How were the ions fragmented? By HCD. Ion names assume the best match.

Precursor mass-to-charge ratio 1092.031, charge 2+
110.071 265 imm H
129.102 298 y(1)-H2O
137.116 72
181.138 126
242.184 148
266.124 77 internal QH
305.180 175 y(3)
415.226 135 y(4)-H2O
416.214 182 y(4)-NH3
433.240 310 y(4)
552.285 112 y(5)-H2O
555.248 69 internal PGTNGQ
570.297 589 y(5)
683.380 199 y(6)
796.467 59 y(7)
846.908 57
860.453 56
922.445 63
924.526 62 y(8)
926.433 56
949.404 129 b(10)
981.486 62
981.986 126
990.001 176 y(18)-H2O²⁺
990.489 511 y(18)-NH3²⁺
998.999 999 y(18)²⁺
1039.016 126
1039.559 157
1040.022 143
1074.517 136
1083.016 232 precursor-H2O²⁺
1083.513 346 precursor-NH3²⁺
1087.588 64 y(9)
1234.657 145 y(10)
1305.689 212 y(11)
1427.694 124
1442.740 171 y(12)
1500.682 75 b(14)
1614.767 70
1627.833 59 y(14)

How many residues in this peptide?
A total of 20 residues.

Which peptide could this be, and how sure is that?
{"GEPGTNGQHAFYQLIHQGTK": "very high, 99%"}

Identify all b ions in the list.
b10 and b14.

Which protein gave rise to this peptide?
Glucose-6-phosphate isomerase (GPI, P06744), residues 381 to 400.